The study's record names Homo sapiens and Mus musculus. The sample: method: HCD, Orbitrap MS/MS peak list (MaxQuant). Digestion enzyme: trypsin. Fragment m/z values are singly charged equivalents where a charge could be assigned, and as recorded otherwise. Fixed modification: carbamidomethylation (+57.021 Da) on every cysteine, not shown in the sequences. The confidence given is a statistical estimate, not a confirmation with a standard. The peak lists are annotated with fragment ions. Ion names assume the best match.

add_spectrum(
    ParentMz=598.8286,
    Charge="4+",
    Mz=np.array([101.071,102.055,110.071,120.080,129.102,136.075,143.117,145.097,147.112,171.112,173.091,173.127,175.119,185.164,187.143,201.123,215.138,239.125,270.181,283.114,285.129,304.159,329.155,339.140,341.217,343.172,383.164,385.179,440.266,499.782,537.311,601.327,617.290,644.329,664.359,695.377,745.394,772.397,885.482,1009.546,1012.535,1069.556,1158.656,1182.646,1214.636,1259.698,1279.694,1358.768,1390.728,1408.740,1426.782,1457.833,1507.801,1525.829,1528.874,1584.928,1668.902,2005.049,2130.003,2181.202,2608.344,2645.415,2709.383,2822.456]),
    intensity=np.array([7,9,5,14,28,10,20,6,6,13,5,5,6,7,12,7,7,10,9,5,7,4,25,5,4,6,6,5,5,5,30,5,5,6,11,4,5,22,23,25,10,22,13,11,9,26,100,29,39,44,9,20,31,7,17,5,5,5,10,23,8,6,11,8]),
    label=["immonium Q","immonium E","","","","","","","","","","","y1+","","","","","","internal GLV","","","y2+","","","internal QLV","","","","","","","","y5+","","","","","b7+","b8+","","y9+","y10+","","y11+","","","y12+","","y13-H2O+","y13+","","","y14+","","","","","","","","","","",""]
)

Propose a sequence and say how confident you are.
#1 KMGLVDQLVEPLGPGIKSPEER (confidence 99%)

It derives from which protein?
Trifunctional enzyme subunit alpha, mitochondrial (Hadha, Q8BMS1, Mus musculus), residues 214 to 235.

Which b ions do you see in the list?
b7 and b8.